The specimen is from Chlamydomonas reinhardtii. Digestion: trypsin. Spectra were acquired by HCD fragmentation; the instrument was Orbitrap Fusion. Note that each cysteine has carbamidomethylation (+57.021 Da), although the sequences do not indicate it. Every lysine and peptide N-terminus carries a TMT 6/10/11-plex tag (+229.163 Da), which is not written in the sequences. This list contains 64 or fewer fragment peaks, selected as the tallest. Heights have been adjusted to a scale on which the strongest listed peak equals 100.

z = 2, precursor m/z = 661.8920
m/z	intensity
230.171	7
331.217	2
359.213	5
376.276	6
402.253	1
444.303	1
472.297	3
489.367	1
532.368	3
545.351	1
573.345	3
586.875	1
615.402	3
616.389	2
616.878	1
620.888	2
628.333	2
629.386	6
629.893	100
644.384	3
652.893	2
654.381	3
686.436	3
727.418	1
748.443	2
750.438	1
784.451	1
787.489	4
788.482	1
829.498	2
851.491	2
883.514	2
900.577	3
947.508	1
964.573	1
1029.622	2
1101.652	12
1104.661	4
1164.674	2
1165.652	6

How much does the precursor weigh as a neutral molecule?
1321.769 Da; that is (m/z − 1.00728) times 2.

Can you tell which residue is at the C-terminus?
K (lysine).

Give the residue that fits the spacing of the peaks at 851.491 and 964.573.
The distance between the peaks is 113.082, which fits the residue mass of leucine or isoleucine (L/I), 113.084.

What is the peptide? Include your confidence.
ELTAM[+15.9949]GVK
Assignment confidence: secure

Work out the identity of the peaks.
376.28 y1; 532.37 y3; 750.44 y5; 851.49 y6; 964.57 y7; 359.21 b1; 472.30 b2; 573.35 b3; 644.38 b4; 947.51 b7; 615.40 y4-64; 686.44 y5-64; 787.49 y6-64; 900.58 y7-64; 727.42 b5-64; 883.51 b7-64; 331.22 a1; 444.30 a2; 545.35 a3; 616.39 a4; 629.89 p-64^2; 652.89 p-18^2; 230.17 cleaved tag

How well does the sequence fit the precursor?
The mass error is +1.0 ppm, as the calculated m/z is 661.8913.

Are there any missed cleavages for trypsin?
No missed cleavages.